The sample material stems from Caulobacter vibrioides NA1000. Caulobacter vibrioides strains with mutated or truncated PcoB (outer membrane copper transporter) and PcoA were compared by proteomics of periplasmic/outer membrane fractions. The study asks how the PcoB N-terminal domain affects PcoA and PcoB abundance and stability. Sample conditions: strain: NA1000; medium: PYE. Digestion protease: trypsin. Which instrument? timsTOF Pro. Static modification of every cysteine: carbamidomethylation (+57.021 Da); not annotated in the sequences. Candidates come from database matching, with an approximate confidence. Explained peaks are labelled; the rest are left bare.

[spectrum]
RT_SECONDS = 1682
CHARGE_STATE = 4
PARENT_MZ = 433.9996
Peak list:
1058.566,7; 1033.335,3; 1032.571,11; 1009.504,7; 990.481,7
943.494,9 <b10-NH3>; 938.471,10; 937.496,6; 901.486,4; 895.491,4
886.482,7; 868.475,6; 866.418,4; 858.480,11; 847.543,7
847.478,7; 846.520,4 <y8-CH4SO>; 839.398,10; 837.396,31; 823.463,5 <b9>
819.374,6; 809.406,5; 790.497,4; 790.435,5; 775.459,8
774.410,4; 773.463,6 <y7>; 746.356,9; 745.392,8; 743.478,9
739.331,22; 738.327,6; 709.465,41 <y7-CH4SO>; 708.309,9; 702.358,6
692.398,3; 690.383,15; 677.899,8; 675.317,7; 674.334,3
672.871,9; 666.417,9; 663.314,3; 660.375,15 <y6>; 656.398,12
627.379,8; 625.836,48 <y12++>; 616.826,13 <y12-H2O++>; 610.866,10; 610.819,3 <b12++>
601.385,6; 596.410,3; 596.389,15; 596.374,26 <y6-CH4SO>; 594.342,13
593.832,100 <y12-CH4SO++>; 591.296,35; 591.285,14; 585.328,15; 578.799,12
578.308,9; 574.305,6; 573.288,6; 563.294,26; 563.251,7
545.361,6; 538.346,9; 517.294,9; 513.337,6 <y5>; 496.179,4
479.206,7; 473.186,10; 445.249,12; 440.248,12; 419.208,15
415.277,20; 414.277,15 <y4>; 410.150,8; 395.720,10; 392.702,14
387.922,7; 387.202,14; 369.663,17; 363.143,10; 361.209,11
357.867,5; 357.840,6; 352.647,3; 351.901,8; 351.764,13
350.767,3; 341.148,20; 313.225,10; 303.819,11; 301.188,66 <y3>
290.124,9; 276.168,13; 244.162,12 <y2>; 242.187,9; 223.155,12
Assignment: AVALKPGADHIM[Oxidation]VIGPK - 99%
Mods: oxidation on M12 | Share of listed intensity explained: 31% | Bond coverage: 8 of 16 | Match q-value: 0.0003 | Source protein: Copper(I)-binding protein (CCNA_03617, A0A0H3CFF5) | Species: Caulobacter vibrioides | Observed mass: 1731.969 Da